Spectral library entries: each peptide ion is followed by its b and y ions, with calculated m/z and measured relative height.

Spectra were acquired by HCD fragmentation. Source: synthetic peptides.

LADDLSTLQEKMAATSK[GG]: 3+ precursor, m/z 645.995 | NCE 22
185.128 28.0 "b2"
261.156 10.0 "y1"
300.155 6.0 "b3"
348.188 11.0 "y2"
415.182 7.0 "b4"
449.235 5.0 "y3"
520.273 5.0 "y4"
528.266 6.0 "b5"
554.277 2.0 "y9++"
591.310 3.0 "y5"
610.819 2.0 "y10++"
615.298 3.0 "b6"
661.343 7.0 "y11++"
673.337 1.0 "b12++"
704.859 29.0 "y12++"
708.856 2.0 "b13++"
722.350 2.0 "y6"
744.374 2.0 "b14++"
761.401 13.0 "y13++"
818.914 15.0 "y14++"
829.430 2.0 "b8"
850.445 2.0 "y7"
876.428 100.0 "y15++"
911.946 38.0 "y16++"
979.488 2.0 "y8"
1107.546 1.0 "y9"

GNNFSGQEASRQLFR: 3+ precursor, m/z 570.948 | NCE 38
172.072 22.0 "b2"
175.119 28.0 "y1"
286.115 7.0 "b3"
322.187 7.0 "y2"
403.735 4.0 "y6++"
435.271 5.0 "y3"
439.254 17.0 "y7++"
503.775 13.0 "y8++"
563.330 8.0 "y4"
567.804 8.0 "y9++"
596.315 67.0 "y10++"
639.831 100.0 "y11++"
713.365 33.0 "y12++"
770.387 21.0 "y13++"

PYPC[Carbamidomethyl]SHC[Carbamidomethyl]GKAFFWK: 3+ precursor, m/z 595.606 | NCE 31
147.113 16.0 "y1"
261.123 22.0 "b2"
333.192 13.0 "y2"
480.261 7.0 "y3"
522.260 3.0 "y8++"
590.790 4.0 "y9++"
627.329 4.0 "y4"
634.306 6.0 "y10++"
698.366 5.0 "y5"
714.321 15.0 "y11++"
762.847 100.0 "y12++"
844.379 9.0 "y13++"
883.482 6.0 "y7"
1043.513 8.0 "y8"
1180.572 2.0 "y9"
1267.604 5.0 "y10"

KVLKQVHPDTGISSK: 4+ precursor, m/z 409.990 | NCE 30
147.113 51.2 "y1"
161.092 4.7 "y3++"
217.634 2.3 "y4++"
228.171 3.5 "b2"
234.145 24.4 "y2"
321.177 100.0 "y3"
341.255 4.7 "b3"
349.210 8.1 "b9+++"
402.709 22.1 "y8++"
417.271 12.8 "b7++"
434.261 11.6 "y4"
469.350 2.3 "b4"
471.238 3.5 "y9++"
491.282 17.4 "y5"
503.619 3.5 "y14+++"
523.311 14.0 "b9++"
573.835 3.5 "b10++"
592.330 14.0 "y6"
602.346 36.1 "b11++"
648.849 3.5 "y12++"
696.477 1.2 "b6"
707.357 11.6 "y7"
804.410 8.1 "y8"
833.536 10.5 "b7"

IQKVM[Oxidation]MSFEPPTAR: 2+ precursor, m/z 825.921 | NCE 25
242.150 35.7 "b2"
370.245 14.3 "b3"
469.313 35.7 "b4"
541.309 100.0 "y5"
616.349 14.3 "b5"
670.352 14.3 "y6"
705.349 64.3 "y12++"
747.389 14.3 "b6"
769.379 14.3 "y13++"
817.420 28.6 "y7"
904.452 35.7 "y8"
1035.493 21.4 "y9"
1110.532 35.7 "b9"
1182.528 42.8 "y10"
1281.597 21.4 "y11"

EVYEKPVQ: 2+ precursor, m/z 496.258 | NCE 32
147.076 72.4 "y1"
229.118 18.4 "b2"
246.145 7.9 "y2"
343.198 100.0 "y3"
373.690 5.3 "b6++"
382.203 22.4 "y6++"
471.293 67.1 "y4"
600.335 48.7 "y5"
746.372 5.3 "b6"
763.398 77.6 "y6"
862.467 10.5 "y7"

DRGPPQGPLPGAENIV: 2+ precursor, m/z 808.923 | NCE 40
118.086 3.0 "y1"
231.170 9.0 "y2"
272.135 12.0 "b2"
329.157 11.0 "b3"
403.201 13.0 "b8++"
426.210 5.0 "b4"
459.743 5.0 "b9++"
508.270 4.0 "b10++"
523.262 7.0 "b5"
536.780 3.0 "b11++"
572.299 3.0 "b12++"
651.321 30.0 "b6"
699.367 10.0 "y7"
708.342 33.0 "b7"
805.395 11.0 "b8"
918.479 100.0 "b9"
1072.553 9.0 "b11"
1143.591 7.0 "b12"
1272.633 12.0 "b13"
1386.676 9.0 "b14"